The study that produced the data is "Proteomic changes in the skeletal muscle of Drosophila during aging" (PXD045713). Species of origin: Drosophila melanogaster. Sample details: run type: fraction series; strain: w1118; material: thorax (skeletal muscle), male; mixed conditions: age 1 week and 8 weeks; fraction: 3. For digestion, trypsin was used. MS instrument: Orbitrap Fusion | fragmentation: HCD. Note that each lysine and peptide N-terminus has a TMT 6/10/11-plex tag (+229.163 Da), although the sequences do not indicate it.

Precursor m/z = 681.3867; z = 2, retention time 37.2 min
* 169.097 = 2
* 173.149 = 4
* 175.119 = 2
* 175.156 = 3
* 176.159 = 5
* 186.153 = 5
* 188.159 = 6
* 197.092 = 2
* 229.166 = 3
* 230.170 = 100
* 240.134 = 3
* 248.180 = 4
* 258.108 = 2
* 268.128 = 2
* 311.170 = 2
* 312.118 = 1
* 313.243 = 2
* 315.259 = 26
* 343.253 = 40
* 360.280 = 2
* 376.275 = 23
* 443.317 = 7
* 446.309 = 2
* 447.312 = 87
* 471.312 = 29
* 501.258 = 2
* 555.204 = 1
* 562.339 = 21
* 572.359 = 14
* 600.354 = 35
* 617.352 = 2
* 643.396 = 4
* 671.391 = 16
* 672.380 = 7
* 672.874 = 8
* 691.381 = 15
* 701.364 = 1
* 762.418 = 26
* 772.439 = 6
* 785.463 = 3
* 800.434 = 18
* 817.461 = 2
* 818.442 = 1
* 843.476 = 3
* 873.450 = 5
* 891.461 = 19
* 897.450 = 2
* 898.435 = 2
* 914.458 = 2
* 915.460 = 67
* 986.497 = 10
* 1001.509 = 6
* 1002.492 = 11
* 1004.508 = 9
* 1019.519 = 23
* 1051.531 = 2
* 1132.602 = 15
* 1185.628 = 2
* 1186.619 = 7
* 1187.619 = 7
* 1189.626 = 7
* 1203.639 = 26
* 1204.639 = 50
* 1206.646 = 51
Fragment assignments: 230.170: tag ion, 258.108: int(QE), 315.259: a1, 343.253: b1, 376.275: y1, 443.317: a2, 447.312: y2, 471.312: b2, 501.258: y7-H2O++, 562.339: y3, 572.359: a3, 600.354: b3, 643.396: a4, 671.391: b4, 672.380: precursor-H2O++, 672.874: precursor-NH3++, 691.381: y4, 762.418: y5, 772.439: a5, 800.434: b5, 873.450: y6-H2O, 891.461: y6, 897.450: b6-H2O, 898.435: b6-NH3, 915.460: b6, 986.497: b7, 1001.509: y7-H2O, 1002.492: y7-NH3, 1019.519: y7
Top hit: LQEAEDAK [99%]
Formula: C53[13C]8H102N12[15N]2O20
Theoretical neutral mass: 1360.7604 Da
Mass error: -1.1 ppm
Share of listed intensity explained: 72%
Bonds covered: 7 of 7
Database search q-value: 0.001
From protein: Muscle-specific protein 300 kDa (Msp300, M9MRD1)
Protein positions: 8171-8178
Protein's organism: Drosophila melanogaster
Order taken from the database: none